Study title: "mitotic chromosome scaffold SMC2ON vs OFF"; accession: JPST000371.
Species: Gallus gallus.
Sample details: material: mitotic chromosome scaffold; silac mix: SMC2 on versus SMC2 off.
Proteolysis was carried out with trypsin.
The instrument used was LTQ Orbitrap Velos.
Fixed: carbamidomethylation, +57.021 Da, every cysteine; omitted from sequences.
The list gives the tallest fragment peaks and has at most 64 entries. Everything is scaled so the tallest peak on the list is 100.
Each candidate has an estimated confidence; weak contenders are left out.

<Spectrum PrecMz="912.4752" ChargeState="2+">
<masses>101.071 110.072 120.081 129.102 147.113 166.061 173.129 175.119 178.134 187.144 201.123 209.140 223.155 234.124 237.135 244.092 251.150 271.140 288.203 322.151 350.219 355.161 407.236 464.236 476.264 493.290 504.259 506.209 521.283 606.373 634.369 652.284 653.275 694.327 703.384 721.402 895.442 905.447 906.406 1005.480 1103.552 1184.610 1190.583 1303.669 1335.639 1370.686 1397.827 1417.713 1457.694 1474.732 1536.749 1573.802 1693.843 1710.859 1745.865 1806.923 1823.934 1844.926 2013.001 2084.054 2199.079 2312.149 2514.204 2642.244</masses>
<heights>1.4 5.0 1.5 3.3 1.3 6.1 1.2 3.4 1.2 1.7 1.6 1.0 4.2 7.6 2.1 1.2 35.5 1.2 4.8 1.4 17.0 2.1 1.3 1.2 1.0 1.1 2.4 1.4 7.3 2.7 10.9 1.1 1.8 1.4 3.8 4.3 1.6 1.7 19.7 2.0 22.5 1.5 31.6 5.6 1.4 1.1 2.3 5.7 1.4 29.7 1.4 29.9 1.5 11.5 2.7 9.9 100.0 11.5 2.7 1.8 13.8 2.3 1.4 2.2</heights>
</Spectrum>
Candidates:
1. LHVGNISPTCTNLELR (almost certain, 99%)
Mods: only the fixed ones | Matched intensity: 76% | Bonds covered: 10 of 15 | From protein: RNA binding motif protein 4B (LOC100859276, A0A8V0X364) | Location: 80-95 | Species: Gallus gallus | Precursor neutral mass: 1822.936 Da | Order not fixed by the main ion series: P8-T9, C10-E14
Assignments:
110.072	imm H
173.129	internal-IS-CO
175.119	y1
201.123	internal-IS
209.140	internal-HV-CO
223.155	a2
237.135	internal-HV
251.150	b2
271.140	internal-VGN
288.203	y2
350.219	b3
407.236	b4
493.290	a5
504.259	b5-NH3
521.283	b5
606.373	a6
634.369	b6
703.384	b7-H2O
721.402	b7
905.447	y7
1103.552	y9
1190.583	y10
1303.669	y11
1417.713	y12
1457.694	y13-NH3
1474.732	y13
1536.749	b14
1573.802	y14
1693.843	y15-NH3
1710.859	y15
1823.934	precursor